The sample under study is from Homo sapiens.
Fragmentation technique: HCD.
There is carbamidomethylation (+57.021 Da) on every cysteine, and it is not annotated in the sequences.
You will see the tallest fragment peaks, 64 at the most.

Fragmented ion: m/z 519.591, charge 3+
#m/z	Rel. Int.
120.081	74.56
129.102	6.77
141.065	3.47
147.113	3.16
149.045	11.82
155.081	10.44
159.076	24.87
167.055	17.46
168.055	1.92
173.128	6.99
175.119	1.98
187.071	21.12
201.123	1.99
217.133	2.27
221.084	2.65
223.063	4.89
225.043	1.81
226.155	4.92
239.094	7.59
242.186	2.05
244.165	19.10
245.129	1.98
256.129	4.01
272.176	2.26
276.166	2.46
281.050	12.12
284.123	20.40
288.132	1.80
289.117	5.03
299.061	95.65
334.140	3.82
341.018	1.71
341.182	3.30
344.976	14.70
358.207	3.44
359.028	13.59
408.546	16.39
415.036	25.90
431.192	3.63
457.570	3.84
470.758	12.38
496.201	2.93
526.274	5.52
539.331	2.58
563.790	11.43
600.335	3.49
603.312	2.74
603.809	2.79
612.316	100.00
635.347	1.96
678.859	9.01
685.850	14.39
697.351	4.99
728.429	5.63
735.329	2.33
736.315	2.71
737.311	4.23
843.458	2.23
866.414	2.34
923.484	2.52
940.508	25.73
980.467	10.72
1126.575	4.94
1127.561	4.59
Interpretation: DAFPGEPDKELNPK [99%]
Explained intensity: 60%; Species: Homo sapiens; Precursor neutral mass: 1555.751 Da; Residues whose order the peaks leave open: D1-A2, G5-E6, E10-L11
Matched peaks:
y1+	147.113
y2+	244.165
y3+	358.207
y5+	600.335
y6+	728.429
y7+	843.458
y8+	940.508
y8++	470.758
y10+	1126.575
y10++	563.790
y11++	612.316
y11+++	408.546
y12++	685.850
y12+++	457.570
b2+	187.071
b3+	334.140
b4+	431.192
y1-H2O+	129.102
y2-H2O+	226.155
y3-NH3+	341.182
y8-NH3+	923.484
y9-H2O++	526.274
y11-H2O++	603.312
y11-NH3++	603.809
a2+	159.076
int PG	155.081
int FP-CO	217.133
int FP	245.129
int PGE	284.123
int PGEPD	496.201
int PDKELN	697.351
immonium F	120.081